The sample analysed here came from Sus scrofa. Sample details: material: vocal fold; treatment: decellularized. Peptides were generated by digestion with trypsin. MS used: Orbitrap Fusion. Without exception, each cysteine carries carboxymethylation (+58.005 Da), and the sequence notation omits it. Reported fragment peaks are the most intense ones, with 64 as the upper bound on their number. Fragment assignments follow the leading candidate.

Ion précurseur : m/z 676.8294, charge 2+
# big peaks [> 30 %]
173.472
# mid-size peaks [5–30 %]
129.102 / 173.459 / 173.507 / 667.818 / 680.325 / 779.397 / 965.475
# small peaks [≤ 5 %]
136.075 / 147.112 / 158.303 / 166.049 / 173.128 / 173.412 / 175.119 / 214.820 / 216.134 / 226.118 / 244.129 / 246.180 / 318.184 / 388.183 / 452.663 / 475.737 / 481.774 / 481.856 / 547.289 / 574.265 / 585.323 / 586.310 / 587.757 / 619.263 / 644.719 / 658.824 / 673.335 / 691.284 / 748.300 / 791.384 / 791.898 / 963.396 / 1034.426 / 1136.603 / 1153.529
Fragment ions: y1 at 147.112, y2 at 246.180, y6 at 680.325, y7 at 779.397, y8 at 965.475, y9++ at 547.289, b4 at 388.183, b5 at 574.265, b6 at 673.335, y1-H2O at 129.102, precursor-H2O++ at 667.818
Plausible peptides:
1. GSDKWVTCATVK | 0.99
PTMs: only the fixed ones | Chemical formula: C58H93N15O20S | Precursor error: +0.0 ppm | Explained intensity: 23% | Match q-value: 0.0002 | Neutral mass: 1351.644 Da | Residues whose order the peaks leave open: G1-D3, T7-T10